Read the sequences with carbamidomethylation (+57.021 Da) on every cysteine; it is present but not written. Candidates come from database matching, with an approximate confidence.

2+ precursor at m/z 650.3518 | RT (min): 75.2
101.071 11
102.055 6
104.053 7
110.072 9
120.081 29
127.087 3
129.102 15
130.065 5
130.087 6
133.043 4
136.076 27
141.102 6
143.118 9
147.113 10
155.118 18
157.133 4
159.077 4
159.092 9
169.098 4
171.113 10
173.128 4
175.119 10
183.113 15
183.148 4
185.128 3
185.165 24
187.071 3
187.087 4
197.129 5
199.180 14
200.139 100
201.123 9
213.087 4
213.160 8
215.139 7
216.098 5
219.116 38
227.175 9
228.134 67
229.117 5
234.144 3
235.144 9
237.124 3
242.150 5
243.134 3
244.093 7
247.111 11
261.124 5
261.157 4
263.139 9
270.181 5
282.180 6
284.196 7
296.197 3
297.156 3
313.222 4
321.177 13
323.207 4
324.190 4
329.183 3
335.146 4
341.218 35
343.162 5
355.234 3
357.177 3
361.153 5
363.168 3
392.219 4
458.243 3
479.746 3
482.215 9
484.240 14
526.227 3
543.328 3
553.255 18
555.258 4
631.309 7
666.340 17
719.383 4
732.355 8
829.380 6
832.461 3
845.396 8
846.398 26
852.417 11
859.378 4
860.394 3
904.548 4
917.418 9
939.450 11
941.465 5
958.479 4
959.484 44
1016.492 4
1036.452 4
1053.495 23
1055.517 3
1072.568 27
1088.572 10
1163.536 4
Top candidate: NLIINTFYSSK, probability 99%
PTMs: none
Chemical formula: C60H94N14O18
Precursor error: +1.5 ppm
Matched intensity: 49%
Cleavages seen: 9 of 10
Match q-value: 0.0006
Protein: Heat shock protein 90 (GL50803_0098054, A0A644F9H9)
Residues: 17-27
Neutral mass: 1298.689 Da
Order not fixed by the main ion series: N1-L2
Labelled peaks: 147.113: y1 +K | 234.144: y2 +S | 321.177: y3 +S | 484.240: y4 +Y | 631.309: y5 +F | 732.355: y6 +T | 846.398: y7 +N | 959.484: y8 +I | 1072.568: y9 +I | 228.134: b2 +NL | 341.218: b3 +I | 129.102: y1-H2O | 130.087: y1-NH3 | 829.380: y7-NH3 | 941.465: y8-H2O | 323.207: b3-H2O | 324.190: b3-NH3 | 200.139: a2 | 313.222: a3 | 199.180: internal-LI-CO | 216.098: internal-NT | 227.175: internal-LI | 329.183: internal-INT | 363.168: internal-NTF | 526.227: internal-NTFY | 120.081: immonium F | 136.076: immonium Y

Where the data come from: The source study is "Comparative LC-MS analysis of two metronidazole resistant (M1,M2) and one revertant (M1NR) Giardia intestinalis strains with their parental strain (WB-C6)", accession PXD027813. The sample is from Giardia lamblia ATCC 50803. Sample conditions: material: trophozoite cells; medium: TYI-S-33; strain: WB-C6; genotype: parental, metronidazole sensitive. Proteins were digested with trypsin. Setup: Q Exactive Plus, HCD.